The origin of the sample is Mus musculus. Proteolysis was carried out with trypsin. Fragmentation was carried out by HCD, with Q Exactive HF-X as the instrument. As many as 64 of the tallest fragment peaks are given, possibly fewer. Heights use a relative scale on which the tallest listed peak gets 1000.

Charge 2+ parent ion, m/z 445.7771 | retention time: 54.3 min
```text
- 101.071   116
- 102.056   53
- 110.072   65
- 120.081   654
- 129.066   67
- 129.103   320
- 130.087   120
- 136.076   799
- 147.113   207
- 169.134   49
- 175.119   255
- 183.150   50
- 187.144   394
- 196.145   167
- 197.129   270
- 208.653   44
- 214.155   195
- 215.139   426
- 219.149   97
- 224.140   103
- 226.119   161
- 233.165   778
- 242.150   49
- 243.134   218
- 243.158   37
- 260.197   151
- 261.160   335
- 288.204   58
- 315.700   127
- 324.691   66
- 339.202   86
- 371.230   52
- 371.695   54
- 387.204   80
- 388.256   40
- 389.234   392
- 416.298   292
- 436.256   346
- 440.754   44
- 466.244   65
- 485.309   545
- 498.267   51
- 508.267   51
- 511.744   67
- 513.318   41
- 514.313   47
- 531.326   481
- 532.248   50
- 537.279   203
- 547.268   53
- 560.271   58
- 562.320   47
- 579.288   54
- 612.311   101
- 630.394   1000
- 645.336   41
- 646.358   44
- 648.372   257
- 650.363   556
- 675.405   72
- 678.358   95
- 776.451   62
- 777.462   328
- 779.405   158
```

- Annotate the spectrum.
  630.39 [y5] | 233.17 [a2] | 120.08 [immonium F] | 531.33 [y4] | 389.23 [y6++] | 261.16 [b2] | 777.46 [y6] | 416.30 [y3] | 175.12 [y1] | 315.70 [y5++] | 288.20 [y2] | 513.32 [y4-H2O]

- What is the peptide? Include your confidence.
  1) LFVDKIR - near certain

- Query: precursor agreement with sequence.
  The calculated m/z comes out at 445.7765, for an error of +1.2 ppm.

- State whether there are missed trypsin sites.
  No cut occurred after K5, so the count is 1.

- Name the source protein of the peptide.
  ATP synthase peripheral stalk subunit F6, mitochondrial (Atp5pf, P97450), residues 42 to 48; it is shared, with other genes numbering 1.